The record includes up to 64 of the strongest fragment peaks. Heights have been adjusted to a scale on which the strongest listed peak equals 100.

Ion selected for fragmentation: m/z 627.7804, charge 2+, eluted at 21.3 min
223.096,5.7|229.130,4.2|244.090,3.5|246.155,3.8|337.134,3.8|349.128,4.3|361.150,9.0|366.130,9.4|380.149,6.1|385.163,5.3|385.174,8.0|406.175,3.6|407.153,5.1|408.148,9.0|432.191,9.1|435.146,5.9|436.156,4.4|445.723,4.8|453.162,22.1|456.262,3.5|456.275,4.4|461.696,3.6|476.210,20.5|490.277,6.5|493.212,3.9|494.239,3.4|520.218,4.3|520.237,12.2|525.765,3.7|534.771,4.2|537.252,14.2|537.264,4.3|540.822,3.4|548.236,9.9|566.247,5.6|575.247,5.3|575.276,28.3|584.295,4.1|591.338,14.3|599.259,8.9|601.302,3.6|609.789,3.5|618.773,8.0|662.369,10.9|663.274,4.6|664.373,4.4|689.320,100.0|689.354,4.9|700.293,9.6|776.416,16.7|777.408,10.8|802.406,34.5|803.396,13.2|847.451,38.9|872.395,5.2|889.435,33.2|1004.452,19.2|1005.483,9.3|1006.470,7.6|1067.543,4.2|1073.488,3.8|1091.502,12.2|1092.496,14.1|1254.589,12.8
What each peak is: 229.130: y2-NH3, 246.155: y2, 366.130: b3, 435.146: b4-H2O, 453.162: b4, 476.210: y4, 537.252: y10-H2O(2+), 548.236: b5-H2O, 566.247: b5, 575.276: y5, 618.773: p-H2O(2+), 663.274: b6-NH3, 689.320: y6, 802.406: y7, 872.395: y8-NH3, 889.435: y8, 1004.452: y9, 1073.488: y10-H2O, 1091.502: y10, 1092.496: y10 iso1
Likeliest peptide: YSDSINVDDAR 99%
Mods: none
Theoretical neutral mass: 1253.5524 Da
Intensity explained: 53%
Backbone bonds with an ion: 8 of 10
Protein: Citrate synthase (CCNA_01983, A0A0H3C985)
Species: Caulobacter vibrioides

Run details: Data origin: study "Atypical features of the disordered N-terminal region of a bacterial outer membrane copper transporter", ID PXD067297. Sample origin: Caulobacter vibrioides NA1000. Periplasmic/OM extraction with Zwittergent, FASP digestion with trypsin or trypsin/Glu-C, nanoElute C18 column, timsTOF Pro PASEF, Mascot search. Experimental condition: strain: NA1000; medium: PYE. enzyme=trypsin. The data come from timsTOF Pro.